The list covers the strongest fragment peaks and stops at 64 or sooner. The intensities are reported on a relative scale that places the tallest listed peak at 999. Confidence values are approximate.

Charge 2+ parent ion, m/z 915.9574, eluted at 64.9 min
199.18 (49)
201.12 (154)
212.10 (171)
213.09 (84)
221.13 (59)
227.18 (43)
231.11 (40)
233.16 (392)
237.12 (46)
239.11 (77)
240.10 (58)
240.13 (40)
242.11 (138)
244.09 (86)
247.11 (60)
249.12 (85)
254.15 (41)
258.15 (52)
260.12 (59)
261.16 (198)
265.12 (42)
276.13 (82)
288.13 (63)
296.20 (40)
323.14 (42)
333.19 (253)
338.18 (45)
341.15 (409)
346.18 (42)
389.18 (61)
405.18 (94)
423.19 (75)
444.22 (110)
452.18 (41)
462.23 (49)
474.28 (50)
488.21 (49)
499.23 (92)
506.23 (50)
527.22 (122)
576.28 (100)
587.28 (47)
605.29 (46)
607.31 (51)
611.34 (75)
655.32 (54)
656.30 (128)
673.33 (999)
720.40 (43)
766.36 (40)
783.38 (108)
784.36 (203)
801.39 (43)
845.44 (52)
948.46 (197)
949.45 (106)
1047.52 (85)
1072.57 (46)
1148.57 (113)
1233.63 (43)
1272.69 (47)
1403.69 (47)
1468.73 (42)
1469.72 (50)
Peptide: IFTGTYTVFQPNEWK
Assignment confidence: confident, 99%
Modifications: none
Chemical formula: C88H123N19O24
Bond coverage: 9 of 14
From protein: NOT2/NOT3/NOT5 C-terminal domain-containing protein (LMXM_12_0350, E9ANW2)
Position in protein: 484-498
Peaks accounted for: 673.33 is y5; 341.15 is int PNE; 233.16 is a2; 333.19 is y2; 784.36 is y6-NH3; 261.16 is b2; 948.46 is y7; 212.10 is int PN; 201.12 is int TV; 242.11 is int TGT-H2O; 656.30 is y5-NH3; 527.22 is int PNEW; 1148.57 is y9; 444.22 is y3-H2O; 783.38 is y6-H2O; 576.28 is y4; 244.09 is int NE; 249.12 is int FT; 1047.52 is y8; 276.13 is int FQ; 247.11 is int TY-H2O; 260.12 is int TGT; 221.13 is int FT-CO; 655.32 is y5-H2O; 462.23 is y3; 237.12 is int TY-CO; 801.39 is y6; 265.12 is int TY; 323.14 is int PNE-H2O; 231.11 is int FT-H2O

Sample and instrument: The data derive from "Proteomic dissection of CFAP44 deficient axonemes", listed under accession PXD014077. Organism of origin: Leishmania mexicana MHOM/GT/2001/U1103. Sample conditions: strain: MHOM/GT/2001/U1103 Cas9 T7; material: flagellar skeletons (axonemes) of promastigotes; genotype: parental (Cas9 T7); extract: detergent- and salt-insoluble flagellar skeleton fraction. Proteins were subjected to digestion with trypsin. Mass spectrometer: Q Exactive. Fragmentation method: HCD.